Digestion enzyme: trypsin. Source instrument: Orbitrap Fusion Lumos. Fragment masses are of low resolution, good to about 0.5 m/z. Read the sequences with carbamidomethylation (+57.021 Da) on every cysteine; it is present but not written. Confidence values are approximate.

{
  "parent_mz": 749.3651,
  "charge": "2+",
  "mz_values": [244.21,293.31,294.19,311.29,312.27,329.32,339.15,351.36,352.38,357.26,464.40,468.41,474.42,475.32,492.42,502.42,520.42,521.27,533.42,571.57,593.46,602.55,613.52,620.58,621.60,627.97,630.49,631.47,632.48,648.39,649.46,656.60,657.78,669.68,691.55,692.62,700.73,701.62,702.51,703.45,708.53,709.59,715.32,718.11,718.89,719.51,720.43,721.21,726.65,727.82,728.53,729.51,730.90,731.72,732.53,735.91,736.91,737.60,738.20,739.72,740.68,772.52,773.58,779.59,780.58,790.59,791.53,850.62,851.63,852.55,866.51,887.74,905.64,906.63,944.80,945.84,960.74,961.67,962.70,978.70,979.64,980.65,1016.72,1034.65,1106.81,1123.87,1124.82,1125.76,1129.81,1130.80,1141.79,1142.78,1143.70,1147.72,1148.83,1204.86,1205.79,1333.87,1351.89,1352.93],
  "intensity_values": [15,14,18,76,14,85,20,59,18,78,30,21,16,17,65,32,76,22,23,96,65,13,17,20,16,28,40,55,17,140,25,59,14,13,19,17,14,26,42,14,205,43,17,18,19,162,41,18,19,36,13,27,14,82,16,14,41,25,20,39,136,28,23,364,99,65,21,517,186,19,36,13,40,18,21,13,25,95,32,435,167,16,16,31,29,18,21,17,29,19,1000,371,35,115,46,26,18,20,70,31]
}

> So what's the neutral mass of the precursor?
1496.716 Da, the result of (m/z minus 1.00728) times 2.

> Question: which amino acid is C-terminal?
Lysine, written K.

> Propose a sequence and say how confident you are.
ADGIYQAADELGFK, 99%

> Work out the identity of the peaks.
329.32 = a4 | 351.36 = y3 | 352.38 = y3 M+1 | 357.26 = b4 | 464.40 = y4 | 492.42 = a5 | 502.42 = b5-H2O | 520.42 = b5 | 521.27 = b5 M+1 | 571.57 = y10++ | 593.46 = y5 | 620.58 = a6 | 627.97 = y11++ | 630.49 = b6-H2O | 631.47 = b6-NH3 | 632.48 = b6-NH3 M+1 | 648.39 = b6 | 649.46 = b6 M+1 | 656.60 = y12++ | 701.62 = b7-H2O | 702.51 = b7-NH3 | 703.45 = b7-NH3 M+1 | 708.53 = y6 | 709.59 = y6 M+1 | 719.51 = b7 | 720.43 = b7 M+1 | 740.68 = precursor-H2O++ | 772.52 = b8-H2O | 779.59 = y7 | 780.58 = y7 M+1 | 790.59 = b8 | 791.53 = b8 M+1 | 850.62 = y8 | 851.63 = y8 M+1 | 905.64 = b9 | 906.63 = b9 M+1 | 960.74 = y9-H2O | 961.67 = y9-NH3 | 962.70 = y9-NH3 M+1 | 978.70 = y9 | 979.64 = y9 M+1 | 1034.65 = b10 | 1129.81 = b11-H2O | 1130.80 = b11-H2O M+1 | 1141.79 = y10 | 1142.78 = y10 M+1 | 1147.72 = b11 | 1148.83 = b11 M+1 | 1204.86 = b12 | 1205.79 = b12 M+1 | 1333.87 = b13-H2O | 1351.89 = b13 | 1352.93 = b13 M+1

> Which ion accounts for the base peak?
The ion observed at m/z 1141.79 is y10. It represents the last 10 residues (YQAADELGFK), charge 1+.